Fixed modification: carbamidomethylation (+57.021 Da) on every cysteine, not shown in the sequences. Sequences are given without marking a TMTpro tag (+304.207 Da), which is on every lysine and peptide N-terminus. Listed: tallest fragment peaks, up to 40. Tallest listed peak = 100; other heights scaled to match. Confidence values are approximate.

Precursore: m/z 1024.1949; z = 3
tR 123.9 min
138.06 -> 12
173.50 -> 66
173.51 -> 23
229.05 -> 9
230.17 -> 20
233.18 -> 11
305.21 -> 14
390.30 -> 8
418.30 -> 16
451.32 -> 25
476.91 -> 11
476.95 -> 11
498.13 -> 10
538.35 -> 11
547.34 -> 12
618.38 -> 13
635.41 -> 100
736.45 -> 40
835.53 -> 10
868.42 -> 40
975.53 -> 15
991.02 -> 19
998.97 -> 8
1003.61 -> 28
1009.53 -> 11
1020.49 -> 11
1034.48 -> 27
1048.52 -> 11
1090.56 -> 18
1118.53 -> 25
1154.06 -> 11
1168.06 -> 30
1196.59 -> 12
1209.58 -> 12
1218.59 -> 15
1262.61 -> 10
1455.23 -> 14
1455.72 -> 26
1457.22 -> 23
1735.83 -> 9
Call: LEAIEDDSGRETDSSSAPAVTPSK 0.99
Mass error: +1.0 ppm; Bond coverage: 13 of 23; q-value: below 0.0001; Protein match: Ubiquitin carboxyl-terminal hydrolase 14 (Usp14, Q9JMA1); Residues: 215-238; Organism: Mus musculus; Observed mass: 3069.563 Da; Residues whose order the peaks leave open: I4-D6, S8-D13, P18-A19
Marked peaks: {"635.41": "y3", "868.42": "b13^2", "736.45": "y4", "1168.06": "b20^2", "1003.61": "y7", "1034.48": "b17^2", "451.32": "y1", "1118.53": "b19^2", "991.02": "y17^2", "1090.56": "b7", "418.30": "b1", "1218.59": "b21^2", "975.53": "b6", "305.21": "tag ion", "618.38": "b3", "1209.58": "b21-H2O^2", "547.34": "b2", "1048.52": "y18^2", "538.35": "y2", "1262.61": "y22^2", "835.53": "y5", "1735.83": "b13", "390.30": "a1", "998.97": "b16^2"}

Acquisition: organism=Mus musculus. Proteolytic enzyme: trypsin. How were the spectra acquired? On Orbitrap Fusion, using HCD.